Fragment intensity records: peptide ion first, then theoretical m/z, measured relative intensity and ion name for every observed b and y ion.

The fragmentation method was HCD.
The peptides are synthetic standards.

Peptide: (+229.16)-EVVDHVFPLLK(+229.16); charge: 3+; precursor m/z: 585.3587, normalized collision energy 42
  350.252 6 y4^2
  359.213 14 b1
  376.276 43 y1
  405.221 74 b5^2
  454.756 4 b6^2
  458.281 17 b2
  489.360 37 y2
  557.350 11 b3
  602.444 14 y3
  672.377 100 b4
  699.497 30 y4
  809.435 10 b5
  846.565 7 y5
  908.504 1 b6

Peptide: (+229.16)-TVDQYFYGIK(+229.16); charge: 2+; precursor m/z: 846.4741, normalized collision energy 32
  331.218 31 b1
  376.276 62 y1
  430.286 20 b2
  489.360 13 y2
  545.313 100 b3
  546.381 47 y3
  673.372 34 b4
  709.445 39 y4
  836.435 38 b5
  856.513 36 y5
  983.504 34 b6
  1019.576 21 y6
  1146.567 22 b7
  1147.635 44 y7
  1203.588 24 b8
  1262.662 18 y8
  1316.672 18 b9
  1361.730 14 y9

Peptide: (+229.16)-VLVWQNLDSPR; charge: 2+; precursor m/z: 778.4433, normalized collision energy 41
  175.119 46 y1
  272.172 24 y2
  329.239 94 b1
  359.204 100 y3
  442.323 87 b2
  474.231 5 y4
  541.391 71 b3
  587.315 3 y5
  701.358 6 y6
  727.470 17 b4
  829.416 7 y7
  855.529 12 b5
  969.572 9 b6
  1015.496 19 y8
  1082.656 2 b7
  1114.564 11 y9
  1197.683 6 b8
  1227.648 18 y10

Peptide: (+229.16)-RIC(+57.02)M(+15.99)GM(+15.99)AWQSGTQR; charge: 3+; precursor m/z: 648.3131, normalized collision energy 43
  175.119 80 y1
  193.639 20 b1^2
  250.181 5 b2^2
  303.178 17 y2
  330.197 9 b3^2
  386.271 9 b1
  403.714 3 b4^2
  404.225 8 y3
  432.225 8 b5^2
  461.247 37 y4
  499.355 8 b2
  505.743 5 b6^2
  541.261 3 b7^2
  548.279 100 y5
  676.337 65 y6
  820.881 3 b12^2
  862.417 29 y7
  863.443 11 b5
  933.454 22 y8

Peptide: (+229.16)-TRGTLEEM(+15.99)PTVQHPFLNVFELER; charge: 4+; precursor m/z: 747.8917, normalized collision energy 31
  175.119 12 y1
  304.162 3 y2
  417.246 9 y3
  444.261 8 b6^2
  508.782 11 b7^2
  546.288 6 y4
  575.965 29 b13^3
  582.300 18 b8^2
  608.315 3 b14^3
  632.340 69 y10^2
  657.338 18 b15^3
  658.336 3 y16^3
  681.350 14 b10^2
  693.357 31 y5
  695.033 12 b16^3
  700.870 11 y11^2
  730.884 29 b11^2
  733.047 12 b17^3
  766.070 11 b18^3
  792.425 14 y6
  794.914 100 b12^2
  814.433 2 y13^2
  815.093 2 b19^3
  858.107 6 b20^3
  863.443 48 b13^2
  864.957 5 y14^2
  887.515 2 b6
  906.468 42 y7
  913.483 11 y15^2
  938.816 2 b22^3
  987.001 2 y16^2
  1016.557 3 b7
  1019.552 42 y8
  1163.593 3 b8
  1166.620 23 y9
  1263.673 94 y10
  1400.732 5 y11
  1460.762 2 b11
  1588.820 6 b12

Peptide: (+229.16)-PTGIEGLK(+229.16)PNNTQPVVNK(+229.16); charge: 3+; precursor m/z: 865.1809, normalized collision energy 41
  376.276 43 y1
  428.271 16 b2
  485.292 28 b3
  490.319 57 y2
  589.387 42 y3
  598.376 23 b4
  627.895 50 b8^2
  688.456 8 y4
  727.419 26 b5
  784.440 29 b6
  785.508 100 y5
  790.464 19 b11^2
  840.988 14 b12^2
  897.524 29 b7
  905.017 19 b13^2
  913.567 7 y6
  1339.753 13 y10

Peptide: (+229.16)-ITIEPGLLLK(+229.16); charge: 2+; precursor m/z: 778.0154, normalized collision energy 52
  343.254 100 b1
  376.276 39 y1
  444.302 88 b2
  489.360 17 y2
  557.386 14 b3
  602.444 6 y3
  686.429 15 b4
  715.528 1 y4
  772.549 2 y5
  783.481 2 b5
  840.503 5 b6
  869.602 3 y6

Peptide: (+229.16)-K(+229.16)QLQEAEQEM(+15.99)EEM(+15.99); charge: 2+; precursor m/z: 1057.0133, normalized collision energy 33
  166.053 21 y1
  295.096 13 y2
  424.138 4 y3
  571.174 10 y4
  578.858 18 b6^2
  587.428 21 b1
  643.379 41 b7^2
  700.216 2 y5
  707.409 48 b8^2
  715.487 18 b2
  771.930 100 b9^2
  828.275 3 y6
  828.571 16 b3
  845.448 28 b10^2
  909.969 34 b11^2
  956.629 19 b4
  974.490 29 b12^2
  1085.672 28 b5
  1156.709 18 b6
  1285.752 26 b7
  1413.810 11 b8
  1542.853 9 b9

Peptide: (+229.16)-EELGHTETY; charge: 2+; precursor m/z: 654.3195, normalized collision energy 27
  182.081 7 y1
  283.129 16 y2
  359.213 2 b1
  398.214 41 b5^2
  412.171 3 y3
  448.737 54 b6^2
  488.255 9 b2
  513.259 100 b7^2
  563.783 81 b8^2
  601.339 11 b3
  650.278 4 y5
  658.361 46 b4
  707.299 3 y6
  795.420 43 b5
  820.384 2 y7
  896.468 12 b6
  949.426 1 y8
  1025.510 5 b7

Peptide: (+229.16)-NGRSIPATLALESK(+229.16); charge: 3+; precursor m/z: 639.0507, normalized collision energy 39
  279.172 14 b3^2
  322.688 17 b4^2
  344.213 5 b1
  376.276 40 y1
  379.230 17 b5^2
  427.756 12 b6^2
  463.308 88 y2
  513.798 67 b8^2
  557.336 10 b3
  570.340 81 b9^2
  592.350 98 y3
  605.859 100 b10^2
  644.368 5 b4
  662.401 21 b11^2
  705.434 50 y4
  726.922 17 b12^2
  757.452 7 b5
  770.438 5 b13^2
  776.472 40 y5
  786.470 5 y13^2
  889.556 7 y6
  925.542 5 b7
  990.603 5 y7
  1026.589 10 b8
  1139.673 2 b9
  1158.693 5 y9
  1210.711 5 b10

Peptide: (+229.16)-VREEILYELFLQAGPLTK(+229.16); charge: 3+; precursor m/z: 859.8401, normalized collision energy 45
  307.695 4 b3^2
  329.239 6 b1
  372.216 32 b4^2
  376.276 54 y1
  428.758 15 b5^2
  477.323 53 y2
  485.300 33 b6^2
  566.832 39 b7^2
  590.407 15 y3
  614.382 4 b3
  631.353 100 b8^2
  687.460 24 y4
  687.895 20 b9^2
  743.425 16 b4
  744.482 31 y5
  761.429 4 b10^2
  815.519 16 y6
  856.509 13 b5
  943.577 2 y7
  969.593 25 b6
  1132.656 14 b7
  1261.699 44 b8
  1374.783 10 b9
  1521.851 2 b10

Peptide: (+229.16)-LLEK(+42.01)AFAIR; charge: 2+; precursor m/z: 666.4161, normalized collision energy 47
  175.119 100 y1
  288.203 9 y2
  343.254 54 b1
  359.240 11 y3
  378.247 8 b4^2
  456.338 27 b2
  506.309 8 y4
  577.346 6 y5
  585.381 32 b3
  747.451 10 y6
  755.486 33 b4
  826.524 26 b5
  876.494 3 y7
  973.592 4 b6

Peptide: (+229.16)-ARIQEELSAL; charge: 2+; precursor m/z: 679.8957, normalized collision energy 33
  132.102 11 y1
  203.139 18 y2
  290.171 7 y3
  414.250 11 b5^2
  478.772 50 b6^2
  535.314 43 b7^2
  578.830 100 b8^2
  614.348 71 b9^2
  956.536 11 b6
  1069.620 7 b7
  1156.652 7 b8